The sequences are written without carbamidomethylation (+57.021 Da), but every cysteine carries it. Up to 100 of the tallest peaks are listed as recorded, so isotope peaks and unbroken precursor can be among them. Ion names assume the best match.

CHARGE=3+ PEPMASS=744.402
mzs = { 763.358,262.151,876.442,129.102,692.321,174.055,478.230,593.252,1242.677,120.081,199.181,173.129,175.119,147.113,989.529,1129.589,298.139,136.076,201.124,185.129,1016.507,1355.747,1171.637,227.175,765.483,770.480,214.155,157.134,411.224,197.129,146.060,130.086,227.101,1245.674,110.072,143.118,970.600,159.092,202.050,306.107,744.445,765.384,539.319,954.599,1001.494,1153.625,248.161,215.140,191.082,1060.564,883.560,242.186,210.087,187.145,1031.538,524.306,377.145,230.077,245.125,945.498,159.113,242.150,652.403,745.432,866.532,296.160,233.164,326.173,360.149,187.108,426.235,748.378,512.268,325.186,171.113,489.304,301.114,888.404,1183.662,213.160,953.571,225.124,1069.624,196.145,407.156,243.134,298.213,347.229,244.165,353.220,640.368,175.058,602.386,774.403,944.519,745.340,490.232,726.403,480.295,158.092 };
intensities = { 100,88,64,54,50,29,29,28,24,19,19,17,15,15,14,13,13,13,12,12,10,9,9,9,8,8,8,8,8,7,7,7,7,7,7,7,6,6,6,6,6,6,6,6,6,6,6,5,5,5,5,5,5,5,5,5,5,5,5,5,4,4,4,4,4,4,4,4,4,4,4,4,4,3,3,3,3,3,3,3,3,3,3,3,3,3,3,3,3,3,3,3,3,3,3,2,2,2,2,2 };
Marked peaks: 175.119 y1, 262.151 y2, 478.230 y4, 593.252 y5, 692.321 y6, 763.358 y7, 876.442 y8, 989.529 y9, 1060.564 y10, 227.175 b2, 652.403 b6, 765.483 b7, 866.532 b8, 953.571 b9, 1171.637 b10, 1242.677 b11, 1355.747 b12, 158.092 y1-17, 245.125 y2-17, 360.149 y3-17, 1153.625 b10-18, 199.181 a2, 143.118 AV-28 internal, 157.134 AL-28 internal, 171.113 AV internal, 185.129 AL internal, 187.145 LT-28 internal, 197.129 LT-18 internal, 215.140 LT internal, 227.101 PE internal, 242.186 LK internal, 298.139 PEA internal, 298.213 ALI internal, 306.107 SW[+31.9898] internal, 377.145 SW[+31.9898]A internal, 407.156 TSW[+31.9898] internal, 411.224 PEAL internal, 426.235 KPEA internal, 490.232 SW[+31.9898]AL internal, 512.268 PEALT internal, 159.092 W immonium
Proposed peptide: LLKPEALTSW[+31.9898]ALIAVDTDSR
P(correct): 0.90
Molecular formula: C99H163N25O33
Calculated monoisotopic mass: 2230.1845 Da
Bonds covered: 14 of 19
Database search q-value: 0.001

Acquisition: Species in the dataset: Spodoptera frugiperda and Trichoplusia ni. Digestion enzyme: trypsin. Processing: isotope clusters collapsed and converted to charge 1; other peaks left as measured.